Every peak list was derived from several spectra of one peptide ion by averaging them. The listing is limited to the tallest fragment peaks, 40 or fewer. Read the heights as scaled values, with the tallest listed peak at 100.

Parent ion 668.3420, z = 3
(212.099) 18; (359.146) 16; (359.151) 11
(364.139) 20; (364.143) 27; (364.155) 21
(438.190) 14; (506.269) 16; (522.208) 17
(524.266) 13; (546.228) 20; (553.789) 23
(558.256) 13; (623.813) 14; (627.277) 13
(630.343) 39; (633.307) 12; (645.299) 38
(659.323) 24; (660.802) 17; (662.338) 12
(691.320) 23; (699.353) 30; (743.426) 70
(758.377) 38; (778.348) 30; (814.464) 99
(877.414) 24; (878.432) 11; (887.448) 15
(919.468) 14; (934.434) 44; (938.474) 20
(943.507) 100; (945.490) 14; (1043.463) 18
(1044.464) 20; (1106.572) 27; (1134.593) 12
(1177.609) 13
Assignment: LVGC[Carbamidomethyl]GSAIPTLGVSNDDLSK
Probability: 90%
Lower-ranked matches: n/a
Calculated monoisotopic mass: 2002.0041 Da | Share of listed intensity explained: 26% | Backbone bonds with an ion: 7 of 19 | Order not shown by the fragments: L1-A7, P9-T10, N15-K20
Fragment assignments: 691.320 y6, 778.348 y7, 877.414 y8, 934.434 y9, 524.266 y10^2, 645.299 b7, 758.377 b8, 627.277 b7-H2O, 938.474 b10-H2O, 662.338 prec-H2O^3, 878.432 y8 13C

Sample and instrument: The sample was sourced from Zea mays. Spectra were acquired by CID fragmentation.